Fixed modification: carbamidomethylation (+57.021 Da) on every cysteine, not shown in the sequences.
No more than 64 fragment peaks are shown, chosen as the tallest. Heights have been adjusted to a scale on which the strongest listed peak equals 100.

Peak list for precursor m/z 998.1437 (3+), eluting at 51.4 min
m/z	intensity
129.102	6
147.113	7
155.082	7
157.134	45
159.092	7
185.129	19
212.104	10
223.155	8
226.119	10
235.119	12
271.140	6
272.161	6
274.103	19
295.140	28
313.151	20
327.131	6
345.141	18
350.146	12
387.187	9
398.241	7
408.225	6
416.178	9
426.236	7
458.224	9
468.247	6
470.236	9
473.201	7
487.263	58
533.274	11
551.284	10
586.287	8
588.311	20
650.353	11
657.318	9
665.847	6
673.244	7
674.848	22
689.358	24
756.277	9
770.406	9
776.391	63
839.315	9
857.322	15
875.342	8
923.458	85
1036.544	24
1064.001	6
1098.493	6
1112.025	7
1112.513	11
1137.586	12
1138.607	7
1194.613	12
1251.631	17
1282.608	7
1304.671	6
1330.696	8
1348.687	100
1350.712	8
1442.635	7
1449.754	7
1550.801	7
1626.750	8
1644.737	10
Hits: {"AISDAAQLPHDYCTTPGGTLFSTTPGGTR": 0.99}
Mods: only the fixed ones | Monoisotopic mass: 2991.4032 Da | Mass error: +2.0 ppm | From protein: Eukaryotic translation initiation factor 4E-binding protein 2 (EIF4EBP2, Q13542) | Protein positions: 23-51 | Order not fixed by the main ion series: A1-I2, A6-Q7, P9-Y12, P25-R29
Peaks accounted for: 1348.687 = y14; 923.458 = y9; 776.391 = y8; 487.263 = y5; 157.134 = a2; 1036.544 = y10; 689.358 = y7; 674.848 = y14 2+; 313.151 = internal-TPGG; 588.311 = y6; 185.129 = b2; 274.103 = internal-SDA; 345.141 = internal-SDAA; 1251.631 = y13; 1137.586 = y11; 350.146 = internal-PHD; 1194.613 = y12; 235.119 = internal-PH; 212.104 = internal-PGG; 1644.737 = b15; 387.187 = b4; 657.318 = b7; 470.236 = y5-NH3; 770.406 = b8; 458.224 = b5; 426.236 = internal-PGGTL; 155.082 = internal-PG; 673.244 = internal-PHDYC; 1442.635 = b13; 1282.608 = b12; 665.847 = y14-H2O 2+; 271.140 = internal-AAQ; 272.161 = b3

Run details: The biological source of the sample is Homo sapiens. Experimental condition: clinical group: histologically normal; time: adult; material: monocytes; extract: basic reversed-phase peptide fractionation; method: basic reversed-phase fractionation, LTQ Orbitrap Elite; fraction: 25. Fragmentation | HCD.